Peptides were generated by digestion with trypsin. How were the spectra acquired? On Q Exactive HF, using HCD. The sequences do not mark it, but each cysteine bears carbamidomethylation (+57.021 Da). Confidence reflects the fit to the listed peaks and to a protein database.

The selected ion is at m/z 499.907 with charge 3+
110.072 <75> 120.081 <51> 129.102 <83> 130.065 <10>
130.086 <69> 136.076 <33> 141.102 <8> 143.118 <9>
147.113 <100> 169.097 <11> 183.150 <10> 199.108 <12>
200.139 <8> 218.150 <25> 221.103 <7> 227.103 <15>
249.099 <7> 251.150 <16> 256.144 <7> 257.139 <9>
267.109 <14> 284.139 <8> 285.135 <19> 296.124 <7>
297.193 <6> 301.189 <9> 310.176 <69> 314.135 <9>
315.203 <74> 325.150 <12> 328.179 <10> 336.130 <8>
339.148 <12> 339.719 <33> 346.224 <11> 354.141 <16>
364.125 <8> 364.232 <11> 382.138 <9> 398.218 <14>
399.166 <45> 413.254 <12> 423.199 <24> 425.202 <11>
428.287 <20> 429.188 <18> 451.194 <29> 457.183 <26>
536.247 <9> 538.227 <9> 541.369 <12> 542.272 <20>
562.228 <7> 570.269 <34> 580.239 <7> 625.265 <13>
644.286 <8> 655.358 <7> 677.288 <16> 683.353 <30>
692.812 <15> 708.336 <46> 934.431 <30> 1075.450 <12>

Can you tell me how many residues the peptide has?
Peptide length = 12 residues.

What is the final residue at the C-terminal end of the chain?
Lysine (K).

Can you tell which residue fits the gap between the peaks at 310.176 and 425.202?
It works out to 115.026, which fits aspartate (D) (residue mass 115.027).

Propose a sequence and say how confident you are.
1) LPSEHPEPWDYK, 0.99

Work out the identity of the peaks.
Imm-H = 110.07 | y(1)-H2O = 129.10 | y(1)-NH3 = 130.09 | Imm-Y = 136.08 | y(1) = 147.11 | a(2) = 183.15 | internal PSE-H2O = 296.12 | y(2) = 310.18 | internal PSE = 314.14 | internal SEH-H2O = 336.13 | internal SEH = 354.14 | internal PWD = 399.17 | y(3) = 425.20 | internal PSEH = 451.19 | y(8) 2+ = 536.25 | internal PWDY = 562.23 | internal PEPWD = 625.27 | y(10) 2+ = 644.29 | internal PSEHPE = 677.29 | y(11) 2+ = 692.81 | y(5) = 708.34 | y(7) = 934.43
Likely interfering peptide: GDFHLLPAK/2 at m/z 499.28, with y(2) = 218.15 | y(3) = 315.20 | y(4) = 428.29 | b(4) = 457.18 | y(5) = 541.37 | b(5) = 570.27 | b(6) = 683.35